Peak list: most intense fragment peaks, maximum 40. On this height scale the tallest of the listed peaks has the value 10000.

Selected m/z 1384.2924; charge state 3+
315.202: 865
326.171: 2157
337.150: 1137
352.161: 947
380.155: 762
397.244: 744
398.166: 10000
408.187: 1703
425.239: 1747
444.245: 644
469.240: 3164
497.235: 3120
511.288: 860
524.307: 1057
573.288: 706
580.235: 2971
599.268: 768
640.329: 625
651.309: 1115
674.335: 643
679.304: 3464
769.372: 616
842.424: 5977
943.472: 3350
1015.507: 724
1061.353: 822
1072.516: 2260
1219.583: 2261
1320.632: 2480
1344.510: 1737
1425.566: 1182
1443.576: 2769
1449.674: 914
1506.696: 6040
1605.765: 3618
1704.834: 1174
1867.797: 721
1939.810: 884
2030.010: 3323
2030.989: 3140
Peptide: (pyro)-QAPGAGDVPATIQEEDDDDDVPDLVVGETFETPATEEAPK (prob. 0.90)
Formula: C177H268N42O73; Explained intensity: 79%; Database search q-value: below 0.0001; Organism: Arabidopsis thaliana; Precursor neutral mass: 4149.855 Da; Order taken from the database: Q1-G4, G6-D7, P9-V21, P22-L24, P33-A34, A38-K40
What each peak is:
mz,ion
315.20,y3
326.17,internal PDL
337.15,b4
398.17,internal PGAGD
408.19,b5
425.24,internal VPDL
444.25,y4
497.24,internal PGAGDV
511.29,internal PATIQ
524.31,internal PDLVV
573.29,y5
580.24,b7
599.27,internal PATEEA
640.33,internal PATIQE
651.31,a8
674.34,y6
679.30,b8
842.42,y8
943.47,y9
1015.51,y19^2+
1072.52,y10
1219.58,y11
1320.63,y12
1449.67,y13
1506.70,y14
1605.77,y15
1704.83,y16
2030.01,y19

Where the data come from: The origin of the sample is Arabidopsis thaliana. Conditions of this sample: material: seedlings; time: 8 days growth, 6 h biotin labelling; medium: liquid medium; extract: streptavidin-purified biotinylated proteins, on-bead trypsin digest. For digestion, trypsin was used. Mass spectrometer used: Q Exactive Plus.